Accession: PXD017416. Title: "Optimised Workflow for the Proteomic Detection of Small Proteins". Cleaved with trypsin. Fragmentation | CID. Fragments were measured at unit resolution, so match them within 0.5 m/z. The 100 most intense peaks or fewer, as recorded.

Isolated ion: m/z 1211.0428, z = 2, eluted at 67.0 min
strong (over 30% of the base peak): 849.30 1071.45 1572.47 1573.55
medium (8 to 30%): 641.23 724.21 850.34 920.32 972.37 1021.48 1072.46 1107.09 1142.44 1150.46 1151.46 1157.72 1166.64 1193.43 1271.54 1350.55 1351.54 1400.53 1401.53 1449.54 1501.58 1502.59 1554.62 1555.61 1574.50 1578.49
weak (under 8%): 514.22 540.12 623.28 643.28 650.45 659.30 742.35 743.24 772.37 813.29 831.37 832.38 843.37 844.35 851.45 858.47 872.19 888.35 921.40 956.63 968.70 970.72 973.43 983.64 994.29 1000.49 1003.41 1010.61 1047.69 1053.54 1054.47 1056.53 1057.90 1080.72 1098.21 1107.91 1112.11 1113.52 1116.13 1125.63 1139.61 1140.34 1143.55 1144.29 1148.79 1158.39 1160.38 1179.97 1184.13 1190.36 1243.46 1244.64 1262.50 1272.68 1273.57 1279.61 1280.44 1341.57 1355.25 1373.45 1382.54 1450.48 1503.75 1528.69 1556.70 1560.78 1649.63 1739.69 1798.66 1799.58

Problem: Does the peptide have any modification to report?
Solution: No reportable modification.

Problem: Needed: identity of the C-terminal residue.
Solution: Alanine (A)

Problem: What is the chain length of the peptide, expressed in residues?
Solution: The peptide has 23 residues.

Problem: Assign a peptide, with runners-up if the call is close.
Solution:
- AKQGEEEAEVAEETAPETETTTA 99%

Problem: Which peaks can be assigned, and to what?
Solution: b(5) (514.22), y(6) (623.28), b(6) (643.28), b(7) (772.37), y(8)-H2O (831.37), y(8)-H2O+i (832.38), b(8) (843.37), b(8)+i (844.35), y(8) (849.30), y(8)+i (850.34), y(9) (920.32), y(9)+i (921.40), b(9) (972.37), b(9)+i (973.43), y(10)-H2O (1003.41), y(10) (1021.48), b(10)-H2O (1053.54), b(10) (1071.45), b(10)+i (1072.46), b(11) (1142.44), b(11)+i (1143.55), y(11) (1150.46), b(22)(2+) or y(22)-H2O(2+) (1166.64), a(12) (1243.46), b(12) (1271.54), b(12)+i (1272.68), y(12) (1279.61), y(12)+i (1280.44), y(13) (1350.55), y(13)+i (1351.54), b(13)-H2O (1382.54), b(13) (1400.53), b(13)+i (1401.53), y(14) (1449.54), y(14)+i (1450.48), b(14) (1501.58), b(14)+i (1502.59), b(15)-H2O (1554.62), b(15) (1572.47), b(15)+i (1573.55), y(15) (1578.49), y(16) (1649.63), b(17) (1798.66), b(17)+i (1799.58)

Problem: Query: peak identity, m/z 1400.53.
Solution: Assignment for m/z 1400.53: b(13), i.e. the first 13 residues (AKQGEEEAEVAEE), charge 1+.

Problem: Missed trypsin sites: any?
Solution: 1, C-terminal to K2.

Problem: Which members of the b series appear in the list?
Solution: b5, b6, b7, b8, b9, b10, b11, b12, b13, b14, b15 and b17.

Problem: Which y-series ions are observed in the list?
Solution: y6, y8, y9, y10, y11, y12, y13, y14, y15 and y16.